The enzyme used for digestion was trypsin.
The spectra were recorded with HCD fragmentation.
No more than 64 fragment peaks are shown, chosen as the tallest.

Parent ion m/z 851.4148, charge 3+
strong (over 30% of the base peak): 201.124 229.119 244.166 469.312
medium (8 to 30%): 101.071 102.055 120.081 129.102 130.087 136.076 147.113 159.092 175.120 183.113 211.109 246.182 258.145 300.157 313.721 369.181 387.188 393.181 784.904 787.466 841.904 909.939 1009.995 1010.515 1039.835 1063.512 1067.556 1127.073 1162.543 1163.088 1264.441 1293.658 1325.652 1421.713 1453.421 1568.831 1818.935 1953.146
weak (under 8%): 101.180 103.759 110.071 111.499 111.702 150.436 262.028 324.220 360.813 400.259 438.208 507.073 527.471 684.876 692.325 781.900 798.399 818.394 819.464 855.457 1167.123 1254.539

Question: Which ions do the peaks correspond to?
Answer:
147.113: y1 +K
244.166: y2 +P
400.259: y4 +GV
258.145: y5++ +D
1063.512: y9
909.939: y16++
1009.995: y18++ +SI
229.119: b2 +[Acetyl]-SV
300.157: b3 +A
387.188: b4 +S
129.102: y1-H2O
130.087: y1-NH3
211.109: b2-H2O
369.181: b4-H2O
102.055: a1
201.124: a2
393.181: internal ASFS
101.071: Imm-Q
110.071: Imm-H
120.081: Imm-F
136.076: Imm-Y

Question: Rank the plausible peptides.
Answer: [Acetyl]-SVASFSIYSPHTGIQEYQDGVPK - 99%

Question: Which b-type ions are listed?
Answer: b2, b3 and b4.